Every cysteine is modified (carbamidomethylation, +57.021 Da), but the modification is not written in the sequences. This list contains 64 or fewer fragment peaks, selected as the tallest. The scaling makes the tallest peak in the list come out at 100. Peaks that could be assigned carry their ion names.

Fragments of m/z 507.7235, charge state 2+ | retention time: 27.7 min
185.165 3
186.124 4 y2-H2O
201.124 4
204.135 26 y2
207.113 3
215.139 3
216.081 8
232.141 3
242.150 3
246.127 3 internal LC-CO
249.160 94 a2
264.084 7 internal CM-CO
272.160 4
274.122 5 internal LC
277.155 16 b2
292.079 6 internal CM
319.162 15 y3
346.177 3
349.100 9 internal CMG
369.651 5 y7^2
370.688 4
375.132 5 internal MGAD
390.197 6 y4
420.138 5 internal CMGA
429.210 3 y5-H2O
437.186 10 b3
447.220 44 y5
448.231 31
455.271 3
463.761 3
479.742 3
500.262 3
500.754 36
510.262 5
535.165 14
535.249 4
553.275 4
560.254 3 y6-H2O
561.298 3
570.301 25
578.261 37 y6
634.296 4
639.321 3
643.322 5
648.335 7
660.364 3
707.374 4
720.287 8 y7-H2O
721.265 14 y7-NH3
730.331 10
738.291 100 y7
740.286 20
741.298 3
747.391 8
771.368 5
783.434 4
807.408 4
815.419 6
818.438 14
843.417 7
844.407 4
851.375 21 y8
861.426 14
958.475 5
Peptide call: YLCMGADGK
P(correct): 99%
Competing matches: nothing close
Mods: only the fixed ones; Backbone bonds with an ion: 7 of 8; From protein: Fibroblast growth factor 19 (FGF19, O95750); Neutral mass: 1013.432 Da; Order taken from the database: G8-K9

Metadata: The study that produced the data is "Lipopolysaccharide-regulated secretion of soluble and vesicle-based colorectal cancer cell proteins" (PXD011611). Sample from Homo sapiens. Sample details: health: colorectal cancer. The protein sample was treated with trypsin for digestion. Peptides were fragmented with HCD and the spectra were recorded on Q Exactive.